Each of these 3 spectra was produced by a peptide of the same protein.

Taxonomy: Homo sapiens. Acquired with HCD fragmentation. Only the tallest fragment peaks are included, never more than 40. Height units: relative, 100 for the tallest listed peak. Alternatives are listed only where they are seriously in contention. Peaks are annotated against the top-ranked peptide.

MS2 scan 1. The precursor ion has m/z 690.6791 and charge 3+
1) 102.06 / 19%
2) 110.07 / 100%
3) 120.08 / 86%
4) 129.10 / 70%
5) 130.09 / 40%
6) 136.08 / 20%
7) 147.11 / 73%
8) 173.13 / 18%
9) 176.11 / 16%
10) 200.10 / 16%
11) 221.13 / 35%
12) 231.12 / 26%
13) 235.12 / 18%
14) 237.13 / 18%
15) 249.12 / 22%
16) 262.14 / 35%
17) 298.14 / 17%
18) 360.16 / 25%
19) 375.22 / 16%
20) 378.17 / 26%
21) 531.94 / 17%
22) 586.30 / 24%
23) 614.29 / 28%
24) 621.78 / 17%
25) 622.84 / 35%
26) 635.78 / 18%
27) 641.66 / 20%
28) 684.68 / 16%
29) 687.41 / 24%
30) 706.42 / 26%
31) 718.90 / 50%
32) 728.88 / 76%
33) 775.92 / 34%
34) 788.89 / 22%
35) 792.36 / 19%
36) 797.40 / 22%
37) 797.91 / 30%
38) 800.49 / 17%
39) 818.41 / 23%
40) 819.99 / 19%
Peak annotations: 147.11 (y(1)), 262.14 (y(2)), 375.22 (y(3)), 687.41 (y(6)), 800.49 (y(7)), 622.84 (y(11)^2+), 728.88 (y(13)^2+), 797.40 (y(14)^2+), 641.66 (y(17)^3+), 249.12 (b(2)), 378.17 (b(3)), 614.29 (b(5)), 635.78 (b(11)^2+), 129.10 (y(1)-H2O), 130.09 (y(1)-NH3), 788.89 (y(14)-NH3^2+), 231.12 (b(2)-H2O), 360.16 (b(3)-H2O), 221.13 (a(2)), 586.30 (a(5)), 684.68 (p-H2O^3+), 200.10 (int QA), 235.12 (int HP), 237.13 (int VH), 102.06 (imm. E), 110.07 (imm. H), 120.08 (imm. F), 136.08 (imm. Y), 797.91 (y(14)^2+ isotope)
Interpretation: FTEVHPDYGSHIQALLDK
Confidence: secure, 99%
Other candidates: nothing close

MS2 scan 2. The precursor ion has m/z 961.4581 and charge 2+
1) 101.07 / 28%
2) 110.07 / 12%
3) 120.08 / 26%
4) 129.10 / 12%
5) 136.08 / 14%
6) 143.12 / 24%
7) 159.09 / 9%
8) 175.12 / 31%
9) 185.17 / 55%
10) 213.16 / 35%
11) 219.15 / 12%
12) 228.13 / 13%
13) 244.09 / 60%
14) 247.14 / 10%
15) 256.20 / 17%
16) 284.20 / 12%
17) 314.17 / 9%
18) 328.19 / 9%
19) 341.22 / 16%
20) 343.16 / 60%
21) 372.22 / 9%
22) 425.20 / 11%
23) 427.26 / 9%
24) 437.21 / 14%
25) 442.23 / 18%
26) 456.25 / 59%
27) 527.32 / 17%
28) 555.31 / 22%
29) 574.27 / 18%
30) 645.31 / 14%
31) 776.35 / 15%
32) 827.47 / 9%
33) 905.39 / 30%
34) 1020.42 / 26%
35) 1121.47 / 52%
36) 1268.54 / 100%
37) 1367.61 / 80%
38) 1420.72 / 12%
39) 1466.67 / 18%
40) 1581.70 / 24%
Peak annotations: 175.12 (y(1)), 437.21 (y(3)), 574.27 (y(4)), 645.31 (y(5)), 776.35 (y(6)), 905.39 (y(7)), 1020.42 (y(8)), 1121.47 (y(9)), 1268.54 (y(10)), 1367.61 (y(11)), 1466.67 (y(12)), 1581.70 (y(13)), 213.16 (b(2)), 341.22 (b(3)), 456.25 (b(4)), 555.31 (b(5)), 185.17 (a(2)), 527.32 (a(5)), 219.15 (int VF-CO), 228.13 (int VQ), 244.09 (int QD), 247.14 (int VF), 314.17 (int DVV), 343.16 (int VQD), 442.23 (int VQDV), 101.07 (imm. Q), 110.07 (imm. H), 120.08 (imm. F)
Interpretation: LVQDVVFTDEMAHFDR
Confidence: secure, 99%
Other candidates: nothing close

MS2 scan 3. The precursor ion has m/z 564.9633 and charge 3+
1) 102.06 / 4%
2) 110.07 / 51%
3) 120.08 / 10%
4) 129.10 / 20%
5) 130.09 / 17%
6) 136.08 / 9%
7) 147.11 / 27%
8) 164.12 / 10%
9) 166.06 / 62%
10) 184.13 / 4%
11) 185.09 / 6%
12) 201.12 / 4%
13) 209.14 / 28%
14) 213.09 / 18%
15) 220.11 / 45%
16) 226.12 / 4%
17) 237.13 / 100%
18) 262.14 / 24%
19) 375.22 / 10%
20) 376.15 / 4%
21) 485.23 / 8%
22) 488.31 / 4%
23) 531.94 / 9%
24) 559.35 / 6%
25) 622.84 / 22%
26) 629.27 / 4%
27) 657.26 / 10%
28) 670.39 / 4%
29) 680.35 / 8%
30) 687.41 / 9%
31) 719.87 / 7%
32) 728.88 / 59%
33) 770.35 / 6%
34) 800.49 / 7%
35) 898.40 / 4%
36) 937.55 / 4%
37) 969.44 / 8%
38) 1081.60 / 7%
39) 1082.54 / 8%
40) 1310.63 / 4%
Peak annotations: 147.11 (y(1)), 262.14 (y(2)), 375.22 (y(3)), 488.31 (y(4)), 559.35 (y(5)), 687.41 (y(6)), 800.49 (y(7)), 937.55 (y(8)), 1081.60 (y(10)), 622.84 (y(11)^2+), 680.35 (y(12)^2+), 728.88 (y(13)^2+), 531.94 (y(14)^3+), 237.13 (b(2)), 129.10 (y(1)-H2O), 130.09 (y(1)-NH3), 719.87 (y(13)-H2O^2+), 209.14 (a(2)), 185.09 (int PD-CO), 213.09 (int PD), 376.15 (int PDY), 657.26 (int PDYGSH), 110.07 (imm. H), 136.08 (imm. Y)
Interpretation: VHPDYGSHIQALLDK
Confidence: secure, 99%
Other candidates: nothing close

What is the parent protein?
Catalase (CAT, P04040).

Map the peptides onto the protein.
LVQDVVFTDEMAHFDR (51-66), FTEVHPDYGSHIQALLDK (482-499), VHPDYGSHIQALLDK (485-499).

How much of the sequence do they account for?
34 of its 527 residues (6%).